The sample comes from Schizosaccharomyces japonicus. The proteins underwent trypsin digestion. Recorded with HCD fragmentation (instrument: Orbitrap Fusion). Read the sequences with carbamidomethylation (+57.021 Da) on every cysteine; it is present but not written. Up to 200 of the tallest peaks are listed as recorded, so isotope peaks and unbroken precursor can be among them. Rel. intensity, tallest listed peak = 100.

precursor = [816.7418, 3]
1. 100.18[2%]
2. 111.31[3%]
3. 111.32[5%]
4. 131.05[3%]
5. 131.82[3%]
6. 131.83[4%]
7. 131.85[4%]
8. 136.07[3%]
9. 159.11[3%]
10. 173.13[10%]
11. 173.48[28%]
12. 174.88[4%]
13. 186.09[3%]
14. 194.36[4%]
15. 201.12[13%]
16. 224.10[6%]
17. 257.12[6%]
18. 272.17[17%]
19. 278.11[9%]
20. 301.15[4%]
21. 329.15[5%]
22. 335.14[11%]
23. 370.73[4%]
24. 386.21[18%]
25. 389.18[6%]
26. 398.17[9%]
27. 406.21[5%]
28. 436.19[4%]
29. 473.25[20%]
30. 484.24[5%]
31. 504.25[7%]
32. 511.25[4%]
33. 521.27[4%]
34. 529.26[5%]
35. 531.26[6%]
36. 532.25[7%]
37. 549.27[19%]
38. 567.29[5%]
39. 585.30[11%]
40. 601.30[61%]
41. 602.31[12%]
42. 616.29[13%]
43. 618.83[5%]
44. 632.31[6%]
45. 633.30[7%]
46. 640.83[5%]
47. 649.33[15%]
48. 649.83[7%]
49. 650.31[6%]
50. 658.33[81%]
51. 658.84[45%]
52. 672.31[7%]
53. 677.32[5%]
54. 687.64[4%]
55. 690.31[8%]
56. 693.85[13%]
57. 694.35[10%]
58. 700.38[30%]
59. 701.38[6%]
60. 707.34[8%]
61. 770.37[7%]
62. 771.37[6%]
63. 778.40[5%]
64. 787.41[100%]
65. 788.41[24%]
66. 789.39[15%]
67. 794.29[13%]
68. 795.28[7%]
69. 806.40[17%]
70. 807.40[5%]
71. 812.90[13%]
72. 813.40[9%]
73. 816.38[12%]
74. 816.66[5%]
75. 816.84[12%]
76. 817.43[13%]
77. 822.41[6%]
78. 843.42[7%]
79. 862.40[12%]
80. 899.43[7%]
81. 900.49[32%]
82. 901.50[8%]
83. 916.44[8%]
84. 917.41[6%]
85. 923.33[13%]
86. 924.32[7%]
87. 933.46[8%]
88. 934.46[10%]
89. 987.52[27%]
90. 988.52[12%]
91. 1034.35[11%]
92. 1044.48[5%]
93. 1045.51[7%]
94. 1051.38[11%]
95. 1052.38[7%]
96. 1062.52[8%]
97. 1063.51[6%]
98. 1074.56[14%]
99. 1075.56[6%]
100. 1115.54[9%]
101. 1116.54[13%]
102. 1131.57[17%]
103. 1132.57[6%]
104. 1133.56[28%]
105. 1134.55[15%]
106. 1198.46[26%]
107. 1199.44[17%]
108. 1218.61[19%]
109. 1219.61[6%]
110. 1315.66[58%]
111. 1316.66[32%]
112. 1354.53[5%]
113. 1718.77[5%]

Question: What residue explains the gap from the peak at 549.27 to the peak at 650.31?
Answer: Peak-to-peak difference 101.04; matches threonine (T), residue mass 101.05.

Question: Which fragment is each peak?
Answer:
- 272.17: y2
- 473.25: y4
- 601.30: y5
- 301.15: y5 2+
- 700.38: y6
- 787.41: y7
- 900.49: y8
- 987.52: y9
- 1074.56: y10
- 1131.57: y11
- 1218.61: y12
- 1315.66: y13
- 658.33: y13 2+
- 693.85: y14 2+
- 201.12: b2
- 549.27: b5
- 650.31: b6
- 707.34: b7
- 806.40: b8
- 934.46: b9
- 1062.52: b10
- 1133.56: b11
- 770.37: y7-NH3
- 649.33: y13-H2O 2+
- 812.90: y16-H2O 2+
- 531.26: b5-H2O
- 532.25: b5-NH3
- 632.31: b6-H2O
- 690.31: b7-NH3
- 1115.54: b11-H2O
- 1116.54: b11-NH3
- 173.13: a2
- 521.27: a5
- 186.09: internal-AN
- 257.12: internal-QQ
- 278.11: internal-NY
- 329.15: internal-PSGS
- 529.26: internal-PSGSSL
- 136.07: imm(Y)
- 602.31: y5 13C
- 649.83: y13-H2O 2+ 13C
- 658.84: y13 2+ 13C
- 701.38: y6 13C
- 771.37: y7-NH3 13C
- 788.41: y7 13C
- 901.50: y8 13C
- 988.52: y9 13C
- 1075.56: y10 13C
- 1132.57: y11 13C
- 1134.55: b11 13C
- 1219.61: y12 13C
- 1316.66: y13 13C

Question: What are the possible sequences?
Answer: SLANYTGVQQAPSGSSLSVQSNPR
Estimated confidence: 99%